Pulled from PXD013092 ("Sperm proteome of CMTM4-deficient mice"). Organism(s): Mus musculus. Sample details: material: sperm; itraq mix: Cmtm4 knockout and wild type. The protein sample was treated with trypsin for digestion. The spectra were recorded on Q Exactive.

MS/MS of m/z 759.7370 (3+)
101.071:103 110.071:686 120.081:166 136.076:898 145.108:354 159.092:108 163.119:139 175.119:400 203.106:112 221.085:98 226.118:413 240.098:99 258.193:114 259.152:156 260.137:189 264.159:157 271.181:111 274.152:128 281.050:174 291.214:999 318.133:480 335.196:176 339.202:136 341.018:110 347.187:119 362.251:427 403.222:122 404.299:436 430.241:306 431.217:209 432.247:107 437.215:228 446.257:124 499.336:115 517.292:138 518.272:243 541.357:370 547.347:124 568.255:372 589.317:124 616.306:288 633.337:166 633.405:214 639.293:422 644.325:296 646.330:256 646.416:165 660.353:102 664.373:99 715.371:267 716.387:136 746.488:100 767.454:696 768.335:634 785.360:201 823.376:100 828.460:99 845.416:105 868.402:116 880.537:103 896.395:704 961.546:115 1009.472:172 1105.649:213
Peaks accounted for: y_1 +K[+144.1021] (291.214), y_2 +L (404.299), y_3 +H (541.357), y_3++ (271.181), y_5 +PE (767.454), y_6 +L (880.537), y_8 +PQ (1105.649), b_1 +[+144.1021]-E (274.152), b_2 +Y (437.215), b_3 +M (568.255), b_4 +A (639.293), b_5 +E (768.335), b_6 +Q (896.395), b_7 +I (1009.472), a_6 (868.402), int. PQ (226.118), int. PQL (339.202), immonium Q (101.071), immonium H (110.071), immonium Y (136.076), cleaved tag (145.108)
Top candidate: [+144.1021]-EYMAEQIYPQLPEHLK[+144.1021] [strong]
Modified residues: an iTRAQ 4-plex tag on the N-terminus and an iTRAQ 4-plex tag on K16
Molecular formula: C99[13C]6H161N23[15N]2O29S
Theoretical neutral mass: 2276.1755 Da
Bond coverage: 13 of 15
Species: Mus musculus
Precursor neutral mass: 2276.189 Da
Order taken from the database: P9-Q10, P12-E13